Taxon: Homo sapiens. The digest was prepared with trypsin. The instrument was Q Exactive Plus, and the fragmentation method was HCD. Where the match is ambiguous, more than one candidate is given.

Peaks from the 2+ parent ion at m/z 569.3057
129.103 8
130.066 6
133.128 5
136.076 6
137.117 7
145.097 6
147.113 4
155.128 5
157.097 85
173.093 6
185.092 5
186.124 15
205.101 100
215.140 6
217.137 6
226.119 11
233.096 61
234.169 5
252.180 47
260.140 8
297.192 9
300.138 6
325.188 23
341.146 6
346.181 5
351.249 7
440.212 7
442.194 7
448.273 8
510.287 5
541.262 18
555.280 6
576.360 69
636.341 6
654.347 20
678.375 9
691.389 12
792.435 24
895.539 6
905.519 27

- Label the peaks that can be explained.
  y1 +K(+8): 155.128
y2 +P: 252.180
y3 +V: 351.249
y6 +PGA: 576.360
y7 +D: 691.389
y8 +T: 792.435
y9 +L: 905.519
b2 +TM: 233.096
b3 +L: 346.181
y1-H2O: 137.117
y2-H2O: 234.169
a2: 205.101
int(LT): 215.140
int(PGA): 226.119
int(PGAV): 325.188
int(DPGA): 341.146

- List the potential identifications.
  TMLTDPGAVPK(+8) [99%]